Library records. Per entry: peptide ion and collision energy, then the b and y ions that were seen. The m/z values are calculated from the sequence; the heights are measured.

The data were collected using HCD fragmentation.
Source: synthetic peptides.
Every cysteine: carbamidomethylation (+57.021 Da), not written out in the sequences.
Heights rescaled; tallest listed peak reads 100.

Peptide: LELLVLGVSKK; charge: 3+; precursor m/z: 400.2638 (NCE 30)
147.113	7	y1
181.624	1	y3++
231.158	3	y4++
243.134	61	b2
259.668	9	y5++
275.208	6	y2
316.211	14	y6++
356.218	48	b3
362.240	26	y3
365.745	9	y7++
422.287	15	y8++
461.308	12	y4
469.302	23	b4
478.829	32	y9++
518.330	100	y5
543.350	18	y10++
568.370	13	b5
631.414	58	y6
730.482	43	y7
738.476	1	b7
843.566	16	y8

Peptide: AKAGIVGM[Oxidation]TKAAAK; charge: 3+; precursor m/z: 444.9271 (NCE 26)
147.113	7	y1
200.139	25	b2
218.150	3	y2
244.663	1	y5++
270.679	1	b6++
271.176	5	b3
289.187	1	y3
295.187	1	y6++
328.198	1	b4
360.224	3	y4
368.705	1	y7++
372.707	1	b8++
397.215	6	y8++
423.231	1	b9++
441.282	4	b5
446.750	21	y9++
487.279	1	b10++
488.319	1	y5
503.292	5	y10++
522.797	1	b11++
531.802	27	y11++
540.350	2	b6
558.316	5	b12++
567.321	100	y12++
589.367	3	y6
593.834	2	b13++
597.372	1	b7
631.368	2	y13++
736.402	1	y7
744.407	1	b8
793.424	9	y8
845.455	1	b9
892.492	3	y9

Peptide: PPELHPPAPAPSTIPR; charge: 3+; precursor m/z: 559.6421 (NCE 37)
175.119	23	y1
195.113	15	b2
272.172	24	y2
287.653	17	b5++
324.155	11	b3
335.698	47	y6++
336.179	26	b6++
371.216	10	y7++
384.706	4	b7++
385.256	5	y3
419.743	14	y8++
420.224	50	b8++
437.239	22	b4
486.303	18	y4
552.314	48	y11++
573.336	36	y5
574.298	92	b5
670.388	100	y6
741.425	25	y7
790.433	5	y15++
838.478	77	y8
909.515	14	y9
1006.568	29	y10
1103.621	32	y11